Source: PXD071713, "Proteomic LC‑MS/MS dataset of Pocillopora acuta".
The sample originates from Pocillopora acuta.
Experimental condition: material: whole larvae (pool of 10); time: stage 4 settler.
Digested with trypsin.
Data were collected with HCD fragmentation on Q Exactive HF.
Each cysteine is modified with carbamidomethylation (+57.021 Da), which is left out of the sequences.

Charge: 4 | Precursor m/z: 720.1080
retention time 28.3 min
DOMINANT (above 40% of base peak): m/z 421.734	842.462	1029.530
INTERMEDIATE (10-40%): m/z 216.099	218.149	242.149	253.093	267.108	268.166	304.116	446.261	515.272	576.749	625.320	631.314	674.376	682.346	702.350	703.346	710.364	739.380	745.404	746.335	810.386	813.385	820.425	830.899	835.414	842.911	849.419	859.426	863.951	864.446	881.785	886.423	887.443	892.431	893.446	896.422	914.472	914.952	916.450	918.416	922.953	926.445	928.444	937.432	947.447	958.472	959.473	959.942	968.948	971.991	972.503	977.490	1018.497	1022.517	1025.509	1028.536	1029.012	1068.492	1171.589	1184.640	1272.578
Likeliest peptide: SM[Oxidation]SNSGPHDLRPQPVTDTVPAVELDAK
Confidence: 90%
Modified residues: oxidation on M2; Chemical formula: C121H197N35O44S; Cleavages seen: 9 of 26; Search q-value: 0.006; Neutral mass: 2876.403 Da
Annotated peaks: {"218.149": "y2", "268.166": "internal VPA", "421.734": "y8^2+", "446.261": "y4", "625.320": "internal PAVELD", "674.376": "y6", "745.404": "y7", "810.386": "b15^2+", "842.462": "y8", "881.785": "y25^3+", "918.416": "b17^2+", "959.942": "b18-H2O^2+", "968.948": "b18^2+", "1018.497": "b19^2+"}